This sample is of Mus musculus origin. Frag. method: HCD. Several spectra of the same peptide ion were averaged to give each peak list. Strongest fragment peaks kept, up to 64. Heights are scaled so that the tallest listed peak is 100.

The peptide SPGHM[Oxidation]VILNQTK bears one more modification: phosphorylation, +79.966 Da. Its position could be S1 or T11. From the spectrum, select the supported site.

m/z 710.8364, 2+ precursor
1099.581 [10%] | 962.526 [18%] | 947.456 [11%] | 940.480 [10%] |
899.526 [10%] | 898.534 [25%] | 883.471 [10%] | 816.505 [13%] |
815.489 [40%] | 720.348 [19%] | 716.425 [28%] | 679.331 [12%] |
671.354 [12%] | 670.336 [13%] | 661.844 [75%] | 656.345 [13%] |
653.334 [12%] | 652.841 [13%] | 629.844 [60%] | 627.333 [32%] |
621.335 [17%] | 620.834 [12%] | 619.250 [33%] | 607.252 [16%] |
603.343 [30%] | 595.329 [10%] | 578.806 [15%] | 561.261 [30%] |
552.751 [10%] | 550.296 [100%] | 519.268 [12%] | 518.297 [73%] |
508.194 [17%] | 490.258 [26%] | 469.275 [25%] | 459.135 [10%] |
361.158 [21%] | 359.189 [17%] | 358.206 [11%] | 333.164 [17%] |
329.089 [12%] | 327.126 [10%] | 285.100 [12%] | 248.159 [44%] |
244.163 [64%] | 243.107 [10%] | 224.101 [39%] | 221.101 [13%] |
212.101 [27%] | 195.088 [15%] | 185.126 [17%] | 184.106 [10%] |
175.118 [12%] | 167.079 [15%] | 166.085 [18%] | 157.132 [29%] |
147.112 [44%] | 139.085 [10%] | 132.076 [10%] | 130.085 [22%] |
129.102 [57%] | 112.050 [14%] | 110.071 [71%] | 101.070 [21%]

The modification is on S1: S[Phospho]PGHM[Oxidation]VILNQTK. The site that agrees with y2 at 248.159, y9++ at 550.296 and y7 at 815.489 is S1 and not T11.

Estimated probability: 0.99
Annotated peaks: y1 = 147.112, y2 = 248.159, y4 = 490.258, y5 = 603.343, y6 = 716.425, y7 = 815.489, y8 = 962.526, y9 = 1099.581, y9++ = 550.296, y10++ = 578.806, y11++ = 627.333, b4 = 459.135, y1-H2O = 129.102, y1-NH3 = 130.085, y3-H2O = 358.206, y3-NH3 = 359.189, y8-CH4SO = 898.534, y9-CH4SO++ = 518.297, y11-CH4SO++ = 595.329, b2-H3PO4 = 167.079, b3-H3PO4 = 224.101, b4-H3PO4 = 361.158, b5-H3PO4 = 508.194, b7-H3PO4 = 720.348, precursor-H3PO4++ = 661.844, GH internal = 195.088, NQ internal = 243.107, HM[Oxidation] internal = 285.100, ILNQ internal = 469.275, imm. Q = 101.070, imm. H = 110.071, y7 isotope = 816.505, y8-CH4SO isotope = 899.526